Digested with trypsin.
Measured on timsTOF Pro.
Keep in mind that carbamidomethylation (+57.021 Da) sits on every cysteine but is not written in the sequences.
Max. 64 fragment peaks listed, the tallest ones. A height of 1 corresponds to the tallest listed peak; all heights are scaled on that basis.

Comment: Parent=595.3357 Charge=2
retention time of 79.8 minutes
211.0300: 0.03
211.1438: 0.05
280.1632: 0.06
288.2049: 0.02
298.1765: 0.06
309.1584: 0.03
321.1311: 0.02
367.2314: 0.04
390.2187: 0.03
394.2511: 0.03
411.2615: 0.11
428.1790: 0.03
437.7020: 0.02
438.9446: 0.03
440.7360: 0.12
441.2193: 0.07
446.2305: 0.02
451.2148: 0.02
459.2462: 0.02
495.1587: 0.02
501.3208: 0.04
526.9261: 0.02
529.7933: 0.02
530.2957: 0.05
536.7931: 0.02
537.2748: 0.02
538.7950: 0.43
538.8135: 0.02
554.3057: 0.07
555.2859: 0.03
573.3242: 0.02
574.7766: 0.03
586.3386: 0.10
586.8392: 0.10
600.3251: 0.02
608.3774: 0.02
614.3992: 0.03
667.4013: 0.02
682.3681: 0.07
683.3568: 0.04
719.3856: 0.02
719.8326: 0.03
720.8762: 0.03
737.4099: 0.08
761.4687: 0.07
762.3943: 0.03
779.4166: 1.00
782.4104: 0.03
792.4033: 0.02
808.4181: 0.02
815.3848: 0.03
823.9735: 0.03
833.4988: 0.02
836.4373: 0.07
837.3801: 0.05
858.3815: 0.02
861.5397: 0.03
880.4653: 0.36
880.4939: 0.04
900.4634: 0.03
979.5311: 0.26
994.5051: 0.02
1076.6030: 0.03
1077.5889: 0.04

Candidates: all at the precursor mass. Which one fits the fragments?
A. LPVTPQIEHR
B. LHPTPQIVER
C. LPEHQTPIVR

A
Count of matched b and y ions: 12 for A, 2 for B and 4 for C.

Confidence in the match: 99%
Explained peaks:
| m/z | ion |
|---|---|
| 441.2193 | y3 |
| 554.3057 | y4 |
| 682.3681 | y5 |
| 779.4166 | y6 |
| 390.2187 | y6^2+ |
| 880.4653 | y7 |
| 440.7360 | y7^2+ |
| 979.5311 | y8 |
| 1076.6030 | y9 |
| 538.7950 | y9^2+ |
| 211.1438 | b2 |
| 411.2615 | b4 |
| 537.2748 | y4-NH3 |
| 762.3943 | y6-NH3 |
| 529.7933 | y9-H2O^2+ |
| 586.3386 | precursor-H2O^2+ |
| 298.1765 | int. PVT |
| 586.8392 | precursor-H2O^2+ M+1 |